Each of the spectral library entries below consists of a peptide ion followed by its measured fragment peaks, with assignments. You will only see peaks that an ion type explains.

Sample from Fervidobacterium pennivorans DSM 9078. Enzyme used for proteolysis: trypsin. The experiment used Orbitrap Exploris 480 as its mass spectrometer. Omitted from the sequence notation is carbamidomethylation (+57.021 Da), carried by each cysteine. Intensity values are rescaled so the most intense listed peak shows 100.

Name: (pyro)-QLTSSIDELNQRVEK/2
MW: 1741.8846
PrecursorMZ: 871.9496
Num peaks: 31
129.102 60 y1-H2O
130.086 13 y1-NH3
147.113 28 y1
258.145 12 y2-H2O
276.155 12 y2
326.171 70 b3
395.192 27 b4-H2O
413.203 16 b4
482.224 33 b5-H2O
508.282 12 y8^2+
531.325 17 y4
565.790 8 y9^2+
595.308 16 b6-H2O
622.334 10 y10^2+
659.381 17 y5
665.853 14 y11^2+
709.368 15 y12^2+
756.393 10 y6-NH3
759.887 11 y13^2+
773.425 45 y6
862.942 16 prec-H2O^2+
863.432 18 prec-NH3^2+
886.507 33 y7
998.533 10 y8-NH3
1015.554 43 y8
1113.553 19 y9-NH3
1130.578 100 y9
1243.652 35 y10
1330.694 25 y11
1417.731 9 y12
1596.776 13 b14
Match probability: 0.99